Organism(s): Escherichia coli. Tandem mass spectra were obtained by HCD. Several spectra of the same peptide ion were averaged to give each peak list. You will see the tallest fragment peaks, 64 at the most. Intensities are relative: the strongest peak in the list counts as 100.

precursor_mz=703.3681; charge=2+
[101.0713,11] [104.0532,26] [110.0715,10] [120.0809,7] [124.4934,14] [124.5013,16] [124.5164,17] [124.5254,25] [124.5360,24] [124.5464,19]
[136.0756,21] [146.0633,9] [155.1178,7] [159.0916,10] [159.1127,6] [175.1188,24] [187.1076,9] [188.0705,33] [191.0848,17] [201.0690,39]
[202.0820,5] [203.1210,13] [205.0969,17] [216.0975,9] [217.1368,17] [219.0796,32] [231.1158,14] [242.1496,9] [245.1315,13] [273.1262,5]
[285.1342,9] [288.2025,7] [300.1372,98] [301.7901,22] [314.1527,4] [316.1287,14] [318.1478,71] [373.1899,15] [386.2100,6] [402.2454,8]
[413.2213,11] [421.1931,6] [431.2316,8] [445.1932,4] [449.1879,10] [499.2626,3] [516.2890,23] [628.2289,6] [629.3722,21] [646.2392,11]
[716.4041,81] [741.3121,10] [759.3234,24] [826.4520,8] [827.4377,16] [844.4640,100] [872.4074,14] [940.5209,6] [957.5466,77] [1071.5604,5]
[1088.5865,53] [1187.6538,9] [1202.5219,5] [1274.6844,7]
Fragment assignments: y1 at 175.1188, y2 at 288.2025, y3 at 402.2454, y4 at 516.2890, y5 at 629.3722, y6 at 716.4041, y7 at 844.4640, y8 at 957.5466, y9 at 1088.5865, y10 at 1187.6538, y11 at 1274.6844, b2 at 219.0796, b3 at 318.1478, b4 at 449.1879, y4-NH3 at 499.2626, y7-H2O at 826.4520, y7-NH3 at 827.4377, y8-NH3 at 940.5209, y9-NH3 at 1071.5604, b2-H2O at 201.0690, b3-H2O at 300.1372, a2 at 191.0848, a4 at 421.1931, SV-CO internal at 159.1127, SV internal at 187.1076, VM-CO internal at 203.1210, QS internal at 216.0975, ML-CO internal at 217.1368, VM internal at 231.1158, LQ internal at 242.1496, ML internal at 245.1315, MLQ internal at 373.1899, SVML internal at 431.2316, Q immonium at 101.0713, M immonium at 104.0532
Shortlist:
#1 MSVMLQSLNNIR | 99%
PTMs: none
Explained intensity: 70%
Bonds covered: 11 of 11
Source protein: DNA-binding protein StpA (stpA, P0ACG1)
Protein positions: 1-12
Protein's organism: Escherichia coli
Order taken from the database: none